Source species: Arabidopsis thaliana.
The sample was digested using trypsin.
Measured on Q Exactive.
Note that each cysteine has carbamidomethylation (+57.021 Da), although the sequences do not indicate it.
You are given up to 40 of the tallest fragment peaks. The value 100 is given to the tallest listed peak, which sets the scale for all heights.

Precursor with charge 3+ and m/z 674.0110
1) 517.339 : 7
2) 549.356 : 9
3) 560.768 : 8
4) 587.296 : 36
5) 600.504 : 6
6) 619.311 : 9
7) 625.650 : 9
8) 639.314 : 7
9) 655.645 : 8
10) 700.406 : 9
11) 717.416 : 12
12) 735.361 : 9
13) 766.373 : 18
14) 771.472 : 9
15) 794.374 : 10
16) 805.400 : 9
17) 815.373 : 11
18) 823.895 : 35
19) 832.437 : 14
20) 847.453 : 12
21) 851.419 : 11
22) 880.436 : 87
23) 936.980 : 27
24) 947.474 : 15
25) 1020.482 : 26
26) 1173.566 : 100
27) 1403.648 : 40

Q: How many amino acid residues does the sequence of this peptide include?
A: A total of 17 residues.

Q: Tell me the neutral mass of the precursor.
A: 2019.011 Da, obtained as 3 × (m/z − 1.00728).

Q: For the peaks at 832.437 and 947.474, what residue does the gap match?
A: The difference is 115.037, which corresponds to aspartate (D), residue mass 115.027.

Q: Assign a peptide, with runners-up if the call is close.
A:
1) FLLDKTEPEDDEAEKLK (0.99)

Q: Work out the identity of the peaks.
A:
mz,ion
517.339,y4
717.416,y6
832.437,y7
947.474,y8
1173.566,y10
587.296,y10++
1403.648,y12
766.373,y13++
823.895,y14++
880.436,y15++
936.980,y16++
847.453,b7
815.373,y14-NH3++
700.406,b6-H2O